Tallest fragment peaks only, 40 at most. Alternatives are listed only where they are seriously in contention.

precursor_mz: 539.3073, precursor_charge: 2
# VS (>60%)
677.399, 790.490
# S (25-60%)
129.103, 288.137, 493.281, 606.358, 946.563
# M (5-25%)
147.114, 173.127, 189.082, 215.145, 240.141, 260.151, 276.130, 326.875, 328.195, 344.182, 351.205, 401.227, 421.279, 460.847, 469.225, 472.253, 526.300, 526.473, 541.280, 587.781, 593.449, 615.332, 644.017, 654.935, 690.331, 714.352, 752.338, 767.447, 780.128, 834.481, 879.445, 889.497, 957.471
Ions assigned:
mz,ion
147.11,y1 +K
351.21,y3 +GF
493.28,y5 +AA
606.36,y6 +L
677.40,y7 +A
790.49,y8 +L
946.56,y10 +GV
288.14,b3 +MGV
401.23,b4 +L
472.25,b5 +A
129.10,y1-H2O
Hits:
  MGVLALAAGFK, 99%
Mods: none | Molecular formula: C50H84N12O12S | Precursor mass error: -4.8 ppm | Intensity explained: 58% | Cleavages seen: 7 of 10 | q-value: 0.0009 | Measured neutral mass: 1076.600 Da

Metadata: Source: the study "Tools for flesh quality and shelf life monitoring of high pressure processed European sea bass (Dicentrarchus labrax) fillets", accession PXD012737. The biological material was derived from Dicentrarchus labrax. The study tests how high pressure processing (600 MPa, 25 °C, 5 min) affects the quality and shelf life of European sea bass fillets stored at 2 °C, compared with unprocessed control fillets. Label-free SWATH-MS proteomics was run on pooled myofibrillar and sarcoplasmic protein extracts from control and processed fillets after short-term and long-term storage. Recorded for this sample: run type: pooled QC. Protease for the digest: trypsin. The mass spectrometer used for acquisition was TripleTOF 5600.